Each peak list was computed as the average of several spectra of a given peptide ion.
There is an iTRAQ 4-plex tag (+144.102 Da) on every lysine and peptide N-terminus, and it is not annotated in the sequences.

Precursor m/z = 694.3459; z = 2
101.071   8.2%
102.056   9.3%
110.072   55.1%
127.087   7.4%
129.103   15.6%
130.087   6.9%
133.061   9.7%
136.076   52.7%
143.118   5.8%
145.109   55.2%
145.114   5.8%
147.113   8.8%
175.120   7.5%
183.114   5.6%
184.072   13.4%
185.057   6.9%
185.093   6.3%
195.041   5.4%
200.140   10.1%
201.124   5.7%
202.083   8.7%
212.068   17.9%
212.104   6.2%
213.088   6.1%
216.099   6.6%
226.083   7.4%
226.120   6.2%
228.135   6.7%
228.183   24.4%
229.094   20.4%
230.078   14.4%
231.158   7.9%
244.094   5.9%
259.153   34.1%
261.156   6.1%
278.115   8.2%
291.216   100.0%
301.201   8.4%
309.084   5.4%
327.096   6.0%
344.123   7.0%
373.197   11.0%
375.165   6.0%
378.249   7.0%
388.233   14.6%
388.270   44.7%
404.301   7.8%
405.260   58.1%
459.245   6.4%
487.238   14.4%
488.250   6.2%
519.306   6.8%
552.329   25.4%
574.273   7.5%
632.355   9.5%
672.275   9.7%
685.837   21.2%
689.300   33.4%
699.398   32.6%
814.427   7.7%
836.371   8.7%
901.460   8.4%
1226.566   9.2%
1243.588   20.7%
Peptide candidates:
- NNNSDFFNK (confidence 99%)
Elemental formula: C55[13C]6H90N16[15N]2O19 | Calculated mass: 1386.6772 Da | Matched intensity: 51% | Bond coverage: 8 of 8
Fragment matches:
101.071   8.2% "unassigned"
102.056   9.3% "unassigned"
110.072   55.1% "unassigned"
127.087   7.4% "unassigned"
129.103   15.6% "unassigned"
130.087   6.9% "unassigned"
133.061   9.7% "unassigned"
136.076   52.7% "unassigned"
143.118   5.8% "unassigned"
145.109   55.2% "cleaved tag"
145.114   5.8% "unassigned"
147.113   8.8% "unassigned"
175.120   7.5% "unassigned"
183.114   5.6% "unassigned"
184.072   13.4% "internal-NS-H2O"
185.057   6.9% "unassigned"
185.093   6.3% "unassigned"
195.041   5.4% "unassigned"
200.140   10.1% "unassigned"
201.124   5.7% "unassigned"
202.083   8.7% "internal-NS"
212.068   17.9% "unassigned"
212.104   6.2% "unassigned"
213.088   6.1% "unassigned"
216.099   6.6% "unassigned"
226.083   7.4% "unassigned"
226.120   6.2% "unassigned"
228.135   6.7% "unassigned"
228.183   24.4% "unassigned"
229.094   20.4% "internal-NN"
230.078   14.4% "unassigned"
231.158   7.9% "a1"
244.094   5.9% "unassigned"
259.153   34.1% "b1"
261.156   6.1% "unassigned"
278.115   8.2% "unassigned"
291.216   100.0% "y1"
301.201   8.4% "unassigned"
309.084   5.4% "unassigned"
327.096   6.0% "unassigned"
344.123   7.0% "unassigned"
373.197   11.0% "b2"
375.165   6.0% "unassigned"
378.249   7.0% "unassigned"
388.233   14.6% "y2-NH3"
388.270   44.7% "unassigned"
404.301   7.8% "unassigned"
405.260   58.1% "y2"
459.245   6.4% "a3"
487.238   14.4% "b3"
488.250   6.2% "b3 iso1"
519.306   6.8% "unassigned"
552.329   25.4% "y3"
574.273   7.5% "b4"
632.355   9.5% "unassigned"
672.275   9.7% "b5-NH3"
685.837   21.2% "precursor-NH3++"
689.300   33.4% "b5"
699.398   32.6% "y4"
814.427   7.7% "y5"
836.371   8.7% "b6"
901.460   8.4% "y6"
1226.566   9.2% "unassigned"
1243.588   20.7% "unassigned"

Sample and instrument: Origin (species): Plasmodium falciparum. Fragmentation was done with HCD.